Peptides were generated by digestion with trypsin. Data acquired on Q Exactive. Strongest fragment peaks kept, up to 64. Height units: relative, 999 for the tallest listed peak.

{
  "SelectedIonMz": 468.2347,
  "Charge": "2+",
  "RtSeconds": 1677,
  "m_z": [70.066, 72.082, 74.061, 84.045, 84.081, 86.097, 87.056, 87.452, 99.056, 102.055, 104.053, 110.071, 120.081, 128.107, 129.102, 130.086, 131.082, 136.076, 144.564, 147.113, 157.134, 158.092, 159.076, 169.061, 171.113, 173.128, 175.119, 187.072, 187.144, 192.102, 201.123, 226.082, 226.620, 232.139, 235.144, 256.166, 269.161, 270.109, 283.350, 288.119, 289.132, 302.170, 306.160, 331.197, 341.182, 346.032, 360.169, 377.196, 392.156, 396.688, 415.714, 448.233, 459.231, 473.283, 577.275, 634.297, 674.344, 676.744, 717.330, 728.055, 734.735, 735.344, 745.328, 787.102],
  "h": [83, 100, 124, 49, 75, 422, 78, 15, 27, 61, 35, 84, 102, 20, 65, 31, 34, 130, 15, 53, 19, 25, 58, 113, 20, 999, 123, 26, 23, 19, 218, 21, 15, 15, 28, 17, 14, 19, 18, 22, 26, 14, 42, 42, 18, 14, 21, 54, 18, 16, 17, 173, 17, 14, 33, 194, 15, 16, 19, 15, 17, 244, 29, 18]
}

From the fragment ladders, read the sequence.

Taking the precursor at m/z 468.2347 with its charge of 2+, we get a neutral mass of 934.455 Da.

The y series goes from the C-terminus, and its starting value is water plus a proton (19.018):
y1 175.119: +156.101 = R
y2 306.160: +131.041 = M
y3 377.196: +71.036 = A
y4 448.233: +71.037 = A
y5 577.275: +129.042 = E
y6 634.297: +57.022 = G
y7 735.344: +101.047 = T
Step from the final y ion to the whole peptide (MH+): 200.12 = possibly L/I + S, or T + V

We read the b series from the N-terminus, starting from a proton (1.007):
b2 201.123: +200.116 = possibly L/I + S, or T + V
b3 302.170: +101.047 = T

Reading, N- to C-terminus: {200.116}TGEAAMR (unresolved stretches are given as masses).

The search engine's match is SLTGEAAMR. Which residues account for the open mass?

The gap of 200.116 is SL, calculated 200.116.
Peptide mass: 934.454 Da (calculated).

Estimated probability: 0.99
Peak assignments: [(74.06, "Imm-T"), (84.05, "Imm-E-H2O"), (86.10, "Imm-L/I"), (102.06, "Imm-E"), (104.05, "Imm-M"), (131.08, "int TG-CO"), (158.09, "y1-NH3"), (159.08, "int TG"), (169.06, "int GE-H2O"), (173.13, "a2"), (175.12, "y1"), (187.07, "int GE"), (201.12, "b2"), (270.11, "int TGE-H2O"), (288.12, "int TGE"), (289.13, "y2-NH3"), (302.17, "b3"), (306.16, "y2"), (341.18, "b4-H2O"), (360.17, "y3-NH3"), (377.20, "y3"), (415.71, "y8-H2O²⁺"), (448.23, "y4"), (459.23, "precursor-H2O²⁺"), (577.28, "y5"), (634.30, "y6"), (717.33, "y7-H2O"), (735.34, "y7")]